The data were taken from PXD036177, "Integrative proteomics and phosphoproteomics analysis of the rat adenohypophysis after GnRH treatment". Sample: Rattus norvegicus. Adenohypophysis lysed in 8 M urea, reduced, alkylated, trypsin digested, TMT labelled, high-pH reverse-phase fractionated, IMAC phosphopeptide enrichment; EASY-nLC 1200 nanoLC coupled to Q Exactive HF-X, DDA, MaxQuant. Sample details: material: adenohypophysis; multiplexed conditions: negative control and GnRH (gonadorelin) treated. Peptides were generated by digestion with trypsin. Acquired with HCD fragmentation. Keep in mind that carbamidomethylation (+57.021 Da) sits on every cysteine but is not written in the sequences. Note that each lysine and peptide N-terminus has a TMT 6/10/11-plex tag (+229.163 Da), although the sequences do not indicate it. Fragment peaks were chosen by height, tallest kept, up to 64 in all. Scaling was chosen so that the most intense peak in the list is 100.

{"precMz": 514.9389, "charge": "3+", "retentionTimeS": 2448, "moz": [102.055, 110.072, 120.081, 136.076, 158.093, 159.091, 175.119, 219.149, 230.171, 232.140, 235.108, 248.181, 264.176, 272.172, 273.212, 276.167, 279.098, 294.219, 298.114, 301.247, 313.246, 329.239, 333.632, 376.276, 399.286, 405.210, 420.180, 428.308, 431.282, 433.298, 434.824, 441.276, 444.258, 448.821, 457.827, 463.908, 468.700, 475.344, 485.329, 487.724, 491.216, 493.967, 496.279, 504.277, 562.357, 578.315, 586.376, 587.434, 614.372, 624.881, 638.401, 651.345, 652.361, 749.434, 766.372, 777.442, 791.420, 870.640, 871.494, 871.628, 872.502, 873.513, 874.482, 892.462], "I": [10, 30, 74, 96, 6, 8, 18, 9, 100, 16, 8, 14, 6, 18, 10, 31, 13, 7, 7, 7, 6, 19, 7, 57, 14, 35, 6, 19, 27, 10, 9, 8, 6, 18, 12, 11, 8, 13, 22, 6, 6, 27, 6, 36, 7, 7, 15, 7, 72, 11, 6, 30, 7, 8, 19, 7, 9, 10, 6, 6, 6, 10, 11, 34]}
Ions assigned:
102.06: Imm-E
120.08: Imm-F
136.08: Imm-Y
158.09: y1-NH3
175.12: y1
230.17: tag ion
276.17: y2
279.10: int. YD
301.25: a1
329.24: b1
405.21: y3
428.31: b2
485.33: b3
491.22: int. DFVE
504.28: y4
586.38: a4
614.37: b4
651.35: y5
766.37: y6
777.44: b5
892.46: b6
First choice: VVGEYDFVETR (prob. 99%)
Mods: only the fixed ones
Precursor mass error: +1.3 ppm
Matched intensity: 58%
Bond coverage: 10 of 10
Protein match: Aminopeptidase (Npepps, F1M9V7)
Location: 250-260
Taxon: Rattus norvegicus
Termini: one end was not made by the enzyme